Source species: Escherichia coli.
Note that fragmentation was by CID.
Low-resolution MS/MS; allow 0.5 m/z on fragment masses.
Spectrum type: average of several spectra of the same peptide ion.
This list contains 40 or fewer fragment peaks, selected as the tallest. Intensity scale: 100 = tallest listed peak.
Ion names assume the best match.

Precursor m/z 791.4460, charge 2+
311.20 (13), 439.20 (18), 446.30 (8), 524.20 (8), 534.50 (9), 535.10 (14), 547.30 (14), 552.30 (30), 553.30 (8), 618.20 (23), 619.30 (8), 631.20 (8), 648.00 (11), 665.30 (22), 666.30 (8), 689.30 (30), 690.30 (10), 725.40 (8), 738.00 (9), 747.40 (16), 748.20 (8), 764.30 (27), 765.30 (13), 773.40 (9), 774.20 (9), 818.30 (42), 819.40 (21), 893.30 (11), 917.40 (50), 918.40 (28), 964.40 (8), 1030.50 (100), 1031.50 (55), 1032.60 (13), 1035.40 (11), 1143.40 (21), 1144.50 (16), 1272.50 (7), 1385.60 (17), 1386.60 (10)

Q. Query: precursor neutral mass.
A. 1580.877 Da, calculated as (m/z − 1.00728) × 2.

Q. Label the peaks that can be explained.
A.
311.20	b(3)
439.20	b(4)
446.30	y(4)
524.20	a(5)
535.10	b(5)-NH3
547.30	y(5)
552.30	b(5)
553.30	b(5) isotope
618.20	y(6)
619.30	y(6) isotope
665.30	b(6)
666.30	b(6) isotope
689.30	y(7)
690.30	y(7) isotope
747.40	b(7)-NH3
764.30	b(7)
765.30	b(7) isotope
818.30	y(8)
819.40	y(8) isotope
893.30	b(8)
917.40	y(9)
918.40	y(9) isotope
964.40	b(9)
1030.50	y(10)
1031.50	y(10) isotope
1035.40	b(10)
1143.40	y(11)
1144.50	y(11) isotope
1385.60	y(13)
1386.60	y(13) isotope

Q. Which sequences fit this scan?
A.
1) PVNQILVEAATDIAK (99%)

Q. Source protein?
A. Succinate--CoA ligase [ADP-forming] subunit beta (sucC, P0A836), residues 92 to 106.

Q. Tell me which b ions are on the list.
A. b3, b4, b5, b6, b7, b8, b9 and b10.